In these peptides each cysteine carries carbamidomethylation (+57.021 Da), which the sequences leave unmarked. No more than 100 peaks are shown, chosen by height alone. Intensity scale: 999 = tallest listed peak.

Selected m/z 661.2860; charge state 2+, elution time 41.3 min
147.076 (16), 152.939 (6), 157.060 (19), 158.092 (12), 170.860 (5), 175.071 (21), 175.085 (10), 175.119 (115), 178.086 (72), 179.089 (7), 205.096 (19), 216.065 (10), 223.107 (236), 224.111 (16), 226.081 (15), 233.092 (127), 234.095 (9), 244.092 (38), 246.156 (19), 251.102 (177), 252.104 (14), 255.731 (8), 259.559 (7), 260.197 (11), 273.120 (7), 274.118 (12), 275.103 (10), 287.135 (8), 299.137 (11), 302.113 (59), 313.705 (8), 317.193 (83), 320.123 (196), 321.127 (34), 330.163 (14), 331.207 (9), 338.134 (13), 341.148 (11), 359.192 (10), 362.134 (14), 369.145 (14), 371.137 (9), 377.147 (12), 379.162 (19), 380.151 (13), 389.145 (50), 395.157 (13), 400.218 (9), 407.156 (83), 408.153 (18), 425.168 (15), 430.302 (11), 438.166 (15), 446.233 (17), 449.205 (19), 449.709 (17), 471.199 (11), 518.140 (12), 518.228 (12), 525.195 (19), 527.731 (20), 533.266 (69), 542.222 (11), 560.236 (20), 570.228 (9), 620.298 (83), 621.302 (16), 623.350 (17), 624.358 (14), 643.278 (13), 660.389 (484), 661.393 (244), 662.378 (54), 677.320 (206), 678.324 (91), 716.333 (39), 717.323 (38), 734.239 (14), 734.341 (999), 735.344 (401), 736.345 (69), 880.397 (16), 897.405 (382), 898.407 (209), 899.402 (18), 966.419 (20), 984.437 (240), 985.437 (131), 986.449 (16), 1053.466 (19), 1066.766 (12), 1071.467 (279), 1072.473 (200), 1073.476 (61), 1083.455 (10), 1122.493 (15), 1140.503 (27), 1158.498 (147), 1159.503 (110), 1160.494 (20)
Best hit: YSSSYGGSSEAAR
Confidence: confident
Chemical formula: C54H80N16O23
Calculated monoisotopic mass: 1320.5582 Da
Share of listed intensity explained: 75%
Cleavages seen: 12 of 12
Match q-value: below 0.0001
Species: Bdellovibrio bacteriovorus
Order not fixed by the main ion series: none
Annotated peaks:
734.341: y8
735.344: y8 iso1
897.405: y9
1071.467: y11
984.437: y10
223.107: a2
898.407: y9 iso1
677.320: y7
1072.473: y11 iso1
320.123: b3-H2O
251.102: b2
1158.498: y12
985.437: y10 iso1
233.092: b2-H2O
175.119: y1
1159.503: y12 iso1
678.324: y7 iso1
407.156: b4-H2O
620.298: y6
317.193: y3
533.266: y5
736.345: y8 iso2
1073.476: y11 iso2
716.333: y8-H2O
321.127: b3-H2O iso1
175.071: int SS
966.419: y10-H2O
157.060: int SS-H2O
246.156: y2
449.205: y9++
1053.466: y11-H2O
899.402: y9 iso2
449.709: y9++ iso1
446.233: y4
621.302: y6 iso1
147.076: int SS-CO
224.111: a2 iso1
425.168: b4
252.104: b2 iso1
338.134: b3
395.157: int SSYG
158.092: y1-NH3
234.095: b2-H2O iso1

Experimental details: Conditions of this sample: organism: Bdellovibrio bacteriovorus; material: cells; extract: whole cell extract; method: Q Exactive, HCD, 120 min gradient. The protease used was trypsin. Precursors were fragmented using HCD.